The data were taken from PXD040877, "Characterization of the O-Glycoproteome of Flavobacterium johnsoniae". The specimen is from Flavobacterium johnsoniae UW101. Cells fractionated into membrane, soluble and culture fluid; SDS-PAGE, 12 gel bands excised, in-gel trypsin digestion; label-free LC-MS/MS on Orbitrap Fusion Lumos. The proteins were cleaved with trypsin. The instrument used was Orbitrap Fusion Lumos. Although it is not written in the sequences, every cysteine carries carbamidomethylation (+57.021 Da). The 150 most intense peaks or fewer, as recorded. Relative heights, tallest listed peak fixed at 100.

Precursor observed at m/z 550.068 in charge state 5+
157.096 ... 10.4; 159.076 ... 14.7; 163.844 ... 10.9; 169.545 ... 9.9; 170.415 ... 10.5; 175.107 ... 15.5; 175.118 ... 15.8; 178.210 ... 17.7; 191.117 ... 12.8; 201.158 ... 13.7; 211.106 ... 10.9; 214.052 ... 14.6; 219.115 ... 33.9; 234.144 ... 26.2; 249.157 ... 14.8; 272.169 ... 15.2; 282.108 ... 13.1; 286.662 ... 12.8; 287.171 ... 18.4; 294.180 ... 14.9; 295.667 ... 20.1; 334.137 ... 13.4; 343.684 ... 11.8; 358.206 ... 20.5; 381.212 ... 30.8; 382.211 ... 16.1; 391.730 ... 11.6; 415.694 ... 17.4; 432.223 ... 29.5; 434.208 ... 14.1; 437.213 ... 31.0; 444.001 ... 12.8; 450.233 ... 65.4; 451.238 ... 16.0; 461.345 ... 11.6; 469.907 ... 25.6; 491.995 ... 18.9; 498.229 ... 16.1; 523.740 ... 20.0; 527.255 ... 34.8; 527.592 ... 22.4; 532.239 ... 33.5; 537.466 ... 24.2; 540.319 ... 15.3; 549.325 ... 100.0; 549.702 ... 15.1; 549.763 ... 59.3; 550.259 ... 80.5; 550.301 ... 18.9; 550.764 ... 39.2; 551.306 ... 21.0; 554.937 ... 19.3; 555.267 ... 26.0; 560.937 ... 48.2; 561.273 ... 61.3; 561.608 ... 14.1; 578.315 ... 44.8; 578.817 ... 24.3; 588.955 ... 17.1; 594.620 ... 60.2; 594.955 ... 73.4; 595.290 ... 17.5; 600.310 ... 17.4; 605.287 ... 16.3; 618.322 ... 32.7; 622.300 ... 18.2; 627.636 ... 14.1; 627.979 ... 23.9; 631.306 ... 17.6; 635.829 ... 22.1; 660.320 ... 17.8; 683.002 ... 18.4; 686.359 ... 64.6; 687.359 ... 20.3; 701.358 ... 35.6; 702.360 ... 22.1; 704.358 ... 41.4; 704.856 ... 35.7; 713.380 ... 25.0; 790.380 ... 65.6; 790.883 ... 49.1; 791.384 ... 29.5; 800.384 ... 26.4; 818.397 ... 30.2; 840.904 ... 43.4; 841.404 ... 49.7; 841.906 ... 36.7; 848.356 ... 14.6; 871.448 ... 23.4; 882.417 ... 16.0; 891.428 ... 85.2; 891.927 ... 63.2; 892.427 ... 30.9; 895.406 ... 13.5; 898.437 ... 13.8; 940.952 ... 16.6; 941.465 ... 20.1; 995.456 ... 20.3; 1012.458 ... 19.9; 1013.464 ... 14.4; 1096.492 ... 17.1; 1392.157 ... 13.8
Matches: {"GTKYPATM[Oxidation]VTTGDHDDRVVPAHSFK": 0.99}
Molecular formula: C119H184N34O39S | Cleavages seen: 13 of 24 | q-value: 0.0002 | Organism: Flavobacterium johnsoniae | Measured neutral mass: 2745.304 Da
Interpreted peaks:
159.076 → b_2
287.171 → b_3
294.180 → y_2
343.684 → y_6++
381.212 → y_3
432.223 → b_4-H2O
450.233 → b_4
451.238 → b_4 M+1
469.907 → y_12+++
527.255 → y_14+++
527.592 → y_14+++ M+1
560.937 → y_15+++
561.273 → y_15+++ M+1
561.608 → y_15+++ M+2
578.315 → y_10++
578.817 → y_10++ M+1
594.620 → y_16+++
594.955 → y_16+++ M+1
595.290 → y_16+++ M+2
600.310 → b_6-H2O
618.322 → b_6
635.829 → y_11++
686.359 → y_6
687.359 → y_6 M+1
701.358 → b_7-H2O
702.360 → b_7-H2O M+1
704.358 → y_12++
704.856 → y_12++ M+1
790.380 → y_14++
790.883 → y_14++ M+1
791.384 → y_14++ M+2
840.904 → y_15++
841.404 → y_15++ M+1
841.906 → y_15++ M+2
882.417 → y_16-H2O++
891.428 → y_16++
891.927 → y_16++ M+1
892.427 → y_16++ M+2